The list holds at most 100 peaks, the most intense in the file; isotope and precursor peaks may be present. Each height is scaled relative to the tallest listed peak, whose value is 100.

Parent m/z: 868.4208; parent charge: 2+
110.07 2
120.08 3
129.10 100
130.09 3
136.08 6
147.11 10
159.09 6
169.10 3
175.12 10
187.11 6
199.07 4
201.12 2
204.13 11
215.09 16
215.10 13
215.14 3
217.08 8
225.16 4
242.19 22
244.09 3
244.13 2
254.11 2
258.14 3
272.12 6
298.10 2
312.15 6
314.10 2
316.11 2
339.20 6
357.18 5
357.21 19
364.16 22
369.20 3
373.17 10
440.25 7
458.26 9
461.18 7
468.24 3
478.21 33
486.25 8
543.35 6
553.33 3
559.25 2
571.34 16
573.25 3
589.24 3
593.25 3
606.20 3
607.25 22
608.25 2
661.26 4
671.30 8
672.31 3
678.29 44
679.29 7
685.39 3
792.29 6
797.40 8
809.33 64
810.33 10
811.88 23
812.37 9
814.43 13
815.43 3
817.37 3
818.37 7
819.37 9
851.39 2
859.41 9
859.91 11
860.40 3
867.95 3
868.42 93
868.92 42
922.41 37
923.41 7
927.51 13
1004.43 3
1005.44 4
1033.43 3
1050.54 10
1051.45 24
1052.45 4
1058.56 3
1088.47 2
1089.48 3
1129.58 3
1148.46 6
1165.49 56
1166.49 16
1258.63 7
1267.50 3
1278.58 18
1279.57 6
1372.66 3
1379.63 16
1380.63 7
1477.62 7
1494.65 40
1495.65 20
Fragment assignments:
ion	m/z
y1 +K	147.11
y2 +G	204.13
y3 +C(cam)	364.16
y4 +N	478.21
y5 +E	607.25
y6 +A	678.29
y7 +M	809.33
y8 +I	922.41
y9 +E	1051.45
y10 +N	1165.49
y11 +L	1278.58
y12 +T	1379.63
y13 +D	1494.65
y14++ +K	811.88
b2 +LK	242.19
b3 +D	357.21
b4 +T	458.26
b5 +L	571.34
b6 +N	685.39
b7 +E	814.43
b8 +I	927.51
b9 +M	1058.56
b10 +A	1129.58
b11 +E	1258.63
b12 +N	1372.66
y1-H2O	129.10
y1-NH3	130.09
y2-NH3	187.11
y4-NH3	461.18
y5-H2O	589.24
y6-NH3	661.26
y7-NH3	792.29
y9-H2O	1033.43
y10-NH3	1148.46
y13-NH3	1477.62
b2-NH3	225.16
b3-H2O	339.20
b4-H2O	440.25
b5-H2O	553.33
b7-NH3	797.40
a5	543.35
prec-H2O++	859.41
prec-NH3++	859.91
prec++	868.42
int(DT-H2O)	199.07
int(TL)	215.14
int(DT)	217.08
int(NE)	244.09
int(KD)	244.13
int(LNE)	357.18
y5 13C	608.25
y6 13C	679.29
y7 13C	810.33
y14++ 13C	812.37
b7 13C	815.43
prec++ 13C	868.92
y8 13C	923.41
y9 13C	1052.45
y10 13C	1166.49
y11 13C	1279.57
y12 13C	1380.63
y13 13C	1495.65
Putative IDs:
1. LKDTLNEIMAENC(cam)GK (very high, 99%)
Calculated mass: 1734.8281 Da | Mass error: -0.6 ppm | Intensity explained: 84% | Bonds covered: 14 of 14 | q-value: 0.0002 | Order not fixed by the main ion series: none

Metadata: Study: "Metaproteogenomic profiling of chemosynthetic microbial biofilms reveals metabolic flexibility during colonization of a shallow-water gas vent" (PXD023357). Experimental condition: organism: microbial mat metagenome (Epsilon- and Gammaproteobacteria); material: filamentous microbial biofilm; setting: shallow-water marine gas vent, about 3 m depth; extract: total protein, Laemmli buffer and urea, in-gel trypsin digest; method: label-free nanoLC-MS/MS, C18, Q Exactive HF, data-dependent acquisition. The protease used was trypsin.